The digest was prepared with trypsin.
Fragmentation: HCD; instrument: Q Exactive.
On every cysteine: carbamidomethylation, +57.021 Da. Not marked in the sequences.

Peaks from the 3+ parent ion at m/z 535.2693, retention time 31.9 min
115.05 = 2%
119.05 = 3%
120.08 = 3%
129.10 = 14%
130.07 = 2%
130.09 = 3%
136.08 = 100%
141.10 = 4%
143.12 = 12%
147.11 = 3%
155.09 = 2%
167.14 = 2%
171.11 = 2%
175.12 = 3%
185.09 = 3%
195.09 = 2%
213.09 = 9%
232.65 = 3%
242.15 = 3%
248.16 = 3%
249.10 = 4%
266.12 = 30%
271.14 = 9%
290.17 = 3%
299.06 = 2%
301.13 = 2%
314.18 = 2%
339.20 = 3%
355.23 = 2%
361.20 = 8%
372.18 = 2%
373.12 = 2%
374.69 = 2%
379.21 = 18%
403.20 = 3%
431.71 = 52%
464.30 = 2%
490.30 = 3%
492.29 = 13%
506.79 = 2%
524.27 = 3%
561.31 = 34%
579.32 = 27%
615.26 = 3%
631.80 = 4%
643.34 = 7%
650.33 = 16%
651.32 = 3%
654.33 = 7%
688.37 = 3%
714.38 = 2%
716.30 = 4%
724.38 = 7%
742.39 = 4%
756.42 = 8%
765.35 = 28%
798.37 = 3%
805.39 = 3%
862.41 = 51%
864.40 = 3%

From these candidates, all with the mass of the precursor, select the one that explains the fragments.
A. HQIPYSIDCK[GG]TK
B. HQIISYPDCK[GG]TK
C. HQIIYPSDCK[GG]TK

B, sequence HQIISYPDCK[GG]TK. Matched b and y ions: 7 for A, 13 for B and 8 for C.

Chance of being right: 99%
Assigned peaks: 129.10 [y1-H2O], 130.09 [y1-NH3], 136.08 [Y immonium], 147.11 [y1], 185.09 [internal PD-CO], 213.09 [internal PD], 242.15 [internal QI], 248.16 [y2], 249.10 [b2-NH3], 266.12 [b2], 290.17 [b5(2+)], 355.23 [internal QII], 361.20 [b3-H2O], 373.12 [internal PDC], 379.21 [b3], 431.71 [y6(2+)], 464.30 [a4], 490.30 [y3], 492.29 [b4], 561.31 [b5-H2O], 579.32 [b5], 615.26 [internal PDCK[GG]], 650.33 [y4], 716.30 [internal PDCK[GG]T], 724.38 [b6-H2O], 742.39 [b6], 765.35 [y5], 862.41 [y6]